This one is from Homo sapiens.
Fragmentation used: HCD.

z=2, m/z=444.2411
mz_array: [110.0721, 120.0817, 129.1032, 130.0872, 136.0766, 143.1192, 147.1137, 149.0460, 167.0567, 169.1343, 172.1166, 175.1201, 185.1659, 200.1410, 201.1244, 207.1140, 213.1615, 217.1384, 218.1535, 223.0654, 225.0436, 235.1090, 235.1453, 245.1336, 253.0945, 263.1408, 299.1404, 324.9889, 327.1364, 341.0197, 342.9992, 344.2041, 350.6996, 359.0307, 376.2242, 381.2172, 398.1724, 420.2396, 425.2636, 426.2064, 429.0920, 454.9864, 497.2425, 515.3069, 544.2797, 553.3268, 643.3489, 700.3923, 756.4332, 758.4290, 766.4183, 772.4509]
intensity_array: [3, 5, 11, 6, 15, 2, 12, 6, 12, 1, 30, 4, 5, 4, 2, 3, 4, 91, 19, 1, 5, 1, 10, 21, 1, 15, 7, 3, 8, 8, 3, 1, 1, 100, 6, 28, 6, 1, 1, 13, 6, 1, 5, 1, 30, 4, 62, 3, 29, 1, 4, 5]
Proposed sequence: MLVYYAK
How sure: firm
Runners-up: none in contention
PTMs: none
Error: +6.1 ppm
Bond coverage: 6 of 6
Source protein: Ran-binding protein 6 (RANBP6, O60518)
Residues: 692-698
Stretches of unproven order: none
Annotation:
- 129.1032: y1-18
- 130.0872: y1-17
- 136.0766: immonium Y
- 147.1137: y1
- 185.1659: int LV-28
- 200.1410: y2-18
- 201.1244: y2-17
- 207.1140: int YA-28
- 213.1615: int LV
- 217.1384: a2
- 218.1535: y2
- 235.1090: int YA
- 235.1453: int VY-28
- 245.1336: b2
- 263.1408: int VY
- 299.1404: int YY-28
- 327.1364: int YY
- 344.2041: b3
- 376.2242: int LVY
- 381.2172: y3
- 398.1724: int YYA
- 426.2064: int VYY
- 497.2425: int VYYA
- 544.2797: y4
- 643.3489: y5
- 756.4332: y6